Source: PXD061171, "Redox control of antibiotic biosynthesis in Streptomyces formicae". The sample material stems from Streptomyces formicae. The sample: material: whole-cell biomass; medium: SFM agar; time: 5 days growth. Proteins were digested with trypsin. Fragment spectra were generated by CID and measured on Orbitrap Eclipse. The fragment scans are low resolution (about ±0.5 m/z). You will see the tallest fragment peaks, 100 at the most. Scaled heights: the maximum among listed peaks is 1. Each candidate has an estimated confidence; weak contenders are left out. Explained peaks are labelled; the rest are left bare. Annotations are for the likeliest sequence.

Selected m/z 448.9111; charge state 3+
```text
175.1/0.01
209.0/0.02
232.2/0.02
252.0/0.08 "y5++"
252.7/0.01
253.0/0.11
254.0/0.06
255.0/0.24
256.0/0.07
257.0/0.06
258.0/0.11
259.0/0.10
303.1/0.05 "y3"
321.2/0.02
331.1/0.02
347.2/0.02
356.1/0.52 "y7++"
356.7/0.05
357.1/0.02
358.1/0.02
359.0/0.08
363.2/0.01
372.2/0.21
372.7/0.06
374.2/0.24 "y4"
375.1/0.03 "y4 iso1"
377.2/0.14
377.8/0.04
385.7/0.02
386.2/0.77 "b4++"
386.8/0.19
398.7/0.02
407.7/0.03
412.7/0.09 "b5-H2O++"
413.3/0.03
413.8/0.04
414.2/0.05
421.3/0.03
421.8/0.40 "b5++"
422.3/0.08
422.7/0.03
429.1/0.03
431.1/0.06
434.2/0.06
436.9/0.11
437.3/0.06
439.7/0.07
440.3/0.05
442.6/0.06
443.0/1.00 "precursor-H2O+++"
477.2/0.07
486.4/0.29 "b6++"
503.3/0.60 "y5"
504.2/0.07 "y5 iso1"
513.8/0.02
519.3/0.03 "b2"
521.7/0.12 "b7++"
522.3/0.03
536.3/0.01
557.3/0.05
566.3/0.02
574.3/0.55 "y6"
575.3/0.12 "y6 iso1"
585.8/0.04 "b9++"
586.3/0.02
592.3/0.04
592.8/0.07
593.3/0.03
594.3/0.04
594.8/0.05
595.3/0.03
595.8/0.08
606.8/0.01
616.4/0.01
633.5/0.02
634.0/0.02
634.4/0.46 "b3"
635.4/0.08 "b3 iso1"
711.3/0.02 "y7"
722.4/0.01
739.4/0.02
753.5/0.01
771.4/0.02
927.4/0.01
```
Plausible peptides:
* [TMTpro]-LTDHAEAAGR (0.99)
Molecular formula: C50[13C]7H94N16[15N]2O19
Mass error: -0.3 ppm
Intensity explained: 63%
Backbone bonds with an ion: 7 of 9
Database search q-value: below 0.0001
Source protein: Solute-binding protein family 5 domain-containing protein (KY5_5282, A0A291QES0)
Residues: 513-522